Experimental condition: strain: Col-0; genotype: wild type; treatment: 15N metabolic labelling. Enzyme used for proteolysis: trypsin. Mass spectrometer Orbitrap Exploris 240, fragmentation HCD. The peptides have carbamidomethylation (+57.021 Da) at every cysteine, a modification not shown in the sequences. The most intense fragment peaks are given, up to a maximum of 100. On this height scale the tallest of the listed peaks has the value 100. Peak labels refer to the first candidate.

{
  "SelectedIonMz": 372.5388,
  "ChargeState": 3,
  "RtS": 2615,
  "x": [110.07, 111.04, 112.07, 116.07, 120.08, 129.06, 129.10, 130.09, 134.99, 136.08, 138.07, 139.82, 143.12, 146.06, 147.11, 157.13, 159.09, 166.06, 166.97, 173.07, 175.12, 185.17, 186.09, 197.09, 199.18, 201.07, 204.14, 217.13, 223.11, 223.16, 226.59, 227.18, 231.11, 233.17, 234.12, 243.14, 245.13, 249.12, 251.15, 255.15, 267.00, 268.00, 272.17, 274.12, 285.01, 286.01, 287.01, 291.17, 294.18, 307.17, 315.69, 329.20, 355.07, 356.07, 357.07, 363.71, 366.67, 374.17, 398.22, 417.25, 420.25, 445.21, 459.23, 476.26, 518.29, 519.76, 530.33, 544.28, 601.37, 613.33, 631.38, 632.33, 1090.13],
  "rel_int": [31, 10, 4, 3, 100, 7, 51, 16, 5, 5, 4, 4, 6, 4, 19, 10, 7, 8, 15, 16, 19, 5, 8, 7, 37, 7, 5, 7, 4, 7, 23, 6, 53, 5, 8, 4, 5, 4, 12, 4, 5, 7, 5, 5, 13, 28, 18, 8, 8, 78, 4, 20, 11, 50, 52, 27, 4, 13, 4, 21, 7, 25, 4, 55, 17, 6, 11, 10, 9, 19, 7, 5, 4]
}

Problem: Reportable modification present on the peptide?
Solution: Negative.

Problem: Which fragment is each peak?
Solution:
| m/z | ion |
|---|---|
| 120.08 | imm. F |
| 307.17 | y5(2+) |
| 476.26 | y4 |
| 110.07 | imm. H |
| 363.71 | y6(2+) |
| 329.20 | y3 |
| 613.33 | y5 |
| 175.12 | y1 |
| 420.25 | y7(2+) |
| 272.17 | y2 |
| 398.22 | LHF internal |
| 249.12 | a2 |
| 255.15 | y2-NH3 |
| 459.23 | y4-NH3 |

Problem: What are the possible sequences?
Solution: EFLLHFGPR 0.99

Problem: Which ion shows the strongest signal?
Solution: The peak at m/z 120.08 belongs to imm. F, i.e. the immonium ion of phenylalanine.

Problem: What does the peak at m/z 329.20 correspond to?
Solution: The ion at m/z 329.20 is y3, corresponding to the last 3 residues (GPR), charge 1+.

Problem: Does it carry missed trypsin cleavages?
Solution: No site was missed.